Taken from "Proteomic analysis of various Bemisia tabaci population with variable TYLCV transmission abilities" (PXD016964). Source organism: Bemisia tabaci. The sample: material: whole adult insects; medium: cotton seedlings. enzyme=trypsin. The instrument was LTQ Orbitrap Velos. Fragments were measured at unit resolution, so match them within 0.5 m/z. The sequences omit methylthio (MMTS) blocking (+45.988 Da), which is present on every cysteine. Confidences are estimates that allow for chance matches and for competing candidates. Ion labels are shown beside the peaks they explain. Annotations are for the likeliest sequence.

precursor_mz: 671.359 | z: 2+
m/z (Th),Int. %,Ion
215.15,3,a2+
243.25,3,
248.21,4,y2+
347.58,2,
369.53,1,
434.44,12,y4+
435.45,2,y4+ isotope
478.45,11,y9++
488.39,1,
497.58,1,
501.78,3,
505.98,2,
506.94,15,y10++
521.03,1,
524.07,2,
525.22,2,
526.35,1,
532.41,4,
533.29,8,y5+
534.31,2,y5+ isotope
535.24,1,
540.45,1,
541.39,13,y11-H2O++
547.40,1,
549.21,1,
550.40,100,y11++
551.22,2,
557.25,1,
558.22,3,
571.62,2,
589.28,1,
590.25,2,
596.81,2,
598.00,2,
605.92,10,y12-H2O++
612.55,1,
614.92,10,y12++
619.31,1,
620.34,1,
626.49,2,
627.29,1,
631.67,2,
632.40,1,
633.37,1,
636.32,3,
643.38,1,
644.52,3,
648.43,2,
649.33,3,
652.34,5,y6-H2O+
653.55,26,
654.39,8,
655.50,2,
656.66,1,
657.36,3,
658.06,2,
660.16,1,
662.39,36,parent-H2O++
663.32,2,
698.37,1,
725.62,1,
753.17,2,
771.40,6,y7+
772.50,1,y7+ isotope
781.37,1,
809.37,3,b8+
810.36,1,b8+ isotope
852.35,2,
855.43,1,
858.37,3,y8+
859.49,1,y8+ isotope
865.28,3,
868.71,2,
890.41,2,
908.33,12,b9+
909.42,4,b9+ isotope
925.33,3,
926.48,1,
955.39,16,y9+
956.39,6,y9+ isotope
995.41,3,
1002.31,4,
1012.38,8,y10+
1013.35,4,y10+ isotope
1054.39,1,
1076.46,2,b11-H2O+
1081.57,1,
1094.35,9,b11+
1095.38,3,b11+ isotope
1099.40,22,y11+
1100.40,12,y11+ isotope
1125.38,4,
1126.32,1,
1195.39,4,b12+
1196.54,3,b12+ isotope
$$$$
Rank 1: LESGPSTHVSVTK - 90%
Monoisotopic mass: 1340.6936 Da | Explained intensity: 71% | Backbone bonds with an ion: 10 of 12 | Source protein: Pyruvate dehydrogenase E1 component subunit alpha (BEMITA_LOCUS6474, A0A9P0F3K3) | Residues: 51-63 | Stretches of unproven order: T7-H8, S10-V11